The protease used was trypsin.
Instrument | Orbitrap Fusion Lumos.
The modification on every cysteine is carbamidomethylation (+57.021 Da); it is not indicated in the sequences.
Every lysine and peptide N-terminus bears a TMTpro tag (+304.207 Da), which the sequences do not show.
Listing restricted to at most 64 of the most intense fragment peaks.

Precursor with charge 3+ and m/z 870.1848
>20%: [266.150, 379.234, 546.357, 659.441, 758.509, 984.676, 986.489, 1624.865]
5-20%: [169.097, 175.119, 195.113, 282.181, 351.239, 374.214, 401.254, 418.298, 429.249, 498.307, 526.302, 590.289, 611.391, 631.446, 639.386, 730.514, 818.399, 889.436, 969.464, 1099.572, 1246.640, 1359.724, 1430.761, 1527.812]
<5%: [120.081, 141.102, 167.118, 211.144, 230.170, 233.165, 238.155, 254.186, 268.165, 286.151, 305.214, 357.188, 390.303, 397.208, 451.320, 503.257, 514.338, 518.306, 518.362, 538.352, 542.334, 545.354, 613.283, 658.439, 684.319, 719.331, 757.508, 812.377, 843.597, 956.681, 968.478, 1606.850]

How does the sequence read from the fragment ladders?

In neutral form, the 3+ precursor at m/z 870.1848 has a mass of 2607.533 Da.

y series, C-terminal residue first, counted from water plus a proton (19.018):
y1 175.119: +156.101 = R
y3 374.214: +199.095 = a gap, perhaps A + Q
y4 503.257: +129.043 = E
y5 590.289: +87.032 = S
y6 719.331: +129.042 = E
y7 818.399: +99.068 = V
y8 889.436: +71.037 = A
y9 986.489: +97.053 = P
y10 1099.572: +113.083 = L/I
y11 1246.640: +147.068 = F
y12 1359.724: +113.084 = L/I
y13 1430.761: +71.037 = A
y14 1527.812: +97.051 = P
y15 1624.865: +97.053 = P
Step from the final y ion to the whole peptide (MH+): 983.67 = a gap that this step does not resolve

For the b series, read from the N-terminus and start from a proton (1.007):
b1 418.298: +417.291 = L/I with the terminal +304.21
b2 546.357: +128.059 = Q
b3 659.441: +113.084 = L/I
b4 758.509: +99.068 = V
b6 984.676: +226.167 = possibly L/I + L/I

Reading, N- to C-terminus: LQLV(226.167 Da)PPALFLPAVESE(199.095 Da)R (unresolved stretches are given as masses). Any L could be I.

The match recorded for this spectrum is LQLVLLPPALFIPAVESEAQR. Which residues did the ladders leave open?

226.167: LL, 226.168 by calculation
199.095: AQ, 199.096 by calculation
Whole peptide: calculated 2607.532 Da, measured 2607.533.

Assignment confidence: 99%
Fragment annotation:
imm F	120.081
int(PA-28)	141.102
int(PP-28)	167.118
int(PA)	169.097
y1	175.119
int(PP)	195.113
int(LP)	211.144
int(PPA)	266.150
int(PAV)	268.165
int(PAL)	282.181
y2-17	286.151
tag ion	305.214
y3-17	357.188
y3	374.214
int(LPPA)	379.234
a1	390.303
int(PAVE)	397.208
b1	418.298
int(PALF)	429.249
y4	503.257
a2	518.362
int(PPALF)	526.302
int(PALFI)	542.334
b2	546.357
y5	590.289
int(PAVESE)	613.283
a3	631.446
int(PPALFI)	639.386
b3	659.441
y6	719.331
a4	730.514
b4	758.509
y7	818.399
y8	889.436
a6	956.681
y9-18	968.478
y9-17	969.464
b6	984.676
y9	986.489
y10	1099.572
y11	1246.640
y12	1359.724
y13	1430.761
y14	1527.812
y15-18	1606.850
y15	1624.865